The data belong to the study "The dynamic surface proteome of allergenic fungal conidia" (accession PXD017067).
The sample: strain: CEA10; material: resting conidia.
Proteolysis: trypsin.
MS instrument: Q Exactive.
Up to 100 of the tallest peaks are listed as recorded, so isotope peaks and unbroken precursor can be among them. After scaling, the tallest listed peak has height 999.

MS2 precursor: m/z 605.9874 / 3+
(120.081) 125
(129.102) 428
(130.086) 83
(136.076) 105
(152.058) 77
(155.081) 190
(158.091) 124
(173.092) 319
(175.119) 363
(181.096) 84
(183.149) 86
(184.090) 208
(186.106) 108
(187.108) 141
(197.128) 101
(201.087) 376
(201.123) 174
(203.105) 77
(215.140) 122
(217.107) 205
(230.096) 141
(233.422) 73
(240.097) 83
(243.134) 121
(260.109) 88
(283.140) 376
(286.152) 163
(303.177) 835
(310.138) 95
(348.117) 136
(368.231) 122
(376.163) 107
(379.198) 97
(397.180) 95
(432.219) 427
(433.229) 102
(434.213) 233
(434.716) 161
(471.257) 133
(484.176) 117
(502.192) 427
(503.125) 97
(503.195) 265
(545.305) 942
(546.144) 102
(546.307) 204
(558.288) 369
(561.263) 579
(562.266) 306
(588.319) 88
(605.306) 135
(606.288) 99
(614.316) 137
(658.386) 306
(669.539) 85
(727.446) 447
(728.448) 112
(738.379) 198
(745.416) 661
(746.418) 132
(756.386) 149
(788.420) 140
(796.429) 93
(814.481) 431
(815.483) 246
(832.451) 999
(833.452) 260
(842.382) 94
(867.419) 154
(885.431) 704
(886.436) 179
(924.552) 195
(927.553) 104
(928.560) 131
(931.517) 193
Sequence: AEAKASPTEVSSILEQR 99%
Modifications: none
Bond coverage: 12 of 16
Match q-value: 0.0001
Specificity: one end was not made by the enzyme
Order taken from the database: A1-E2, A3-A5, P7-T8
Marked peaks:
y1-NH3 158.091
a2 173.092
y1 175.119
int. VS 187.108
b2 201.087
int. SI 201.123
int. LE-CO 215.140
int. LE 243.134
y2-NH3 286.152
y2 303.177
y3 432.219
b9-H2O 2+ 434.213
b9-H2O 2+ isotope 434.716
b5 471.257
y4 545.305
y4 isotope 546.307
b6 558.288
y5 658.386
b8-H2O 738.379
y6 745.416
y6 isotope 746.418
b8 756.386
y7 832.451
y7 isotope 833.452
b9-H2O 867.419
b9 885.431
b9 isotope 886.436
y8 931.517